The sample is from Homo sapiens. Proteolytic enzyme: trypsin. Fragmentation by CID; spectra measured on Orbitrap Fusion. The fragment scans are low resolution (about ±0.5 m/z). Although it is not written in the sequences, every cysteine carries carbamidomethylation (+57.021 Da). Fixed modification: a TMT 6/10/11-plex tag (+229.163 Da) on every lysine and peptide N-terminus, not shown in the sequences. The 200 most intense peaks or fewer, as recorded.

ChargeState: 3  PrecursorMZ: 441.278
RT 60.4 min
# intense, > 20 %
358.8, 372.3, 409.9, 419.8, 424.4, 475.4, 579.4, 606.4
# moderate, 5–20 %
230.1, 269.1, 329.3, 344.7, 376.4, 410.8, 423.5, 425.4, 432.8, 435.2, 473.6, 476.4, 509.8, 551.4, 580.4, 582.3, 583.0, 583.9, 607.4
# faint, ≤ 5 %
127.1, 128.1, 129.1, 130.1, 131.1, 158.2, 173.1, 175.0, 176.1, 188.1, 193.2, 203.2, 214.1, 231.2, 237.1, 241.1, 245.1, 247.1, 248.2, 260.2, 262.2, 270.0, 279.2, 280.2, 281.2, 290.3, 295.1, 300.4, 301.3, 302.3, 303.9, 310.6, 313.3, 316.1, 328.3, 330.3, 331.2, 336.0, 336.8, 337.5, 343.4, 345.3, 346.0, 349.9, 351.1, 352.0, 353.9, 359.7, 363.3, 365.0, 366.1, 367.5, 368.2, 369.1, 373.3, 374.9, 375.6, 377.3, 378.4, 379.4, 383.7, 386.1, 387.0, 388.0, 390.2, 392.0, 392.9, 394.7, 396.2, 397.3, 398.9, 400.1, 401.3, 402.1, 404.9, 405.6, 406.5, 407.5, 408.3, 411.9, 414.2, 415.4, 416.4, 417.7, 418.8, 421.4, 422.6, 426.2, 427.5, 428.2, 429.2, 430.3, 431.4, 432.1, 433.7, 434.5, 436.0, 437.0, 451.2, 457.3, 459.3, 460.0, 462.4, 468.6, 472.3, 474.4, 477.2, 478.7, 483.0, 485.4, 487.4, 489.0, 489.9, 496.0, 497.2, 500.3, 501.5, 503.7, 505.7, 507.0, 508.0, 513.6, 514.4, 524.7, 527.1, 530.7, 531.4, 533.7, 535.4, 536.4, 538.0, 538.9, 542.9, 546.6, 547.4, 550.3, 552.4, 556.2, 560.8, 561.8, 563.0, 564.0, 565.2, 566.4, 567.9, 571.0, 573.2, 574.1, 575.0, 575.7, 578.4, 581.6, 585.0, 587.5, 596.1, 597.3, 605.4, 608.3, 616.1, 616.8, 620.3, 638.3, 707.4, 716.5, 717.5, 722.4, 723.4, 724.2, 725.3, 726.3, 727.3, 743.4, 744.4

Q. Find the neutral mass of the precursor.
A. 1320.812 Da, where the mass equals 3 times (m/z − 1.00728).

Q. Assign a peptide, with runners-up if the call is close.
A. VLHHMVK (confidence 90%)

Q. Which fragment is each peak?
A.
b(1): 329.3
b(4)(2+): 358.8
y(4)(2+): 372.3
y(1): 376.4
y(1)+i: 377.3
b(5)(2+): 424.4
b(6)(2+): 473.6
y(2): 475.4
y(2)+i: 476.4
b(3): 579.4
b(3)+i: 580.4
y(3): 606.4
y(3)+i: 607.4
b(4): 716.5
b(4)+i: 717.5

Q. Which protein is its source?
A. Melanoma-associated antigen 3 (MAGEA3, P43357), residues 286 to 292; number of other genes with the same peptide: 1.

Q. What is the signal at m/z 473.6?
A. It is b(6)(2+) at m/z 473.6: the first 6 residues (VLHHMV), charge 2+.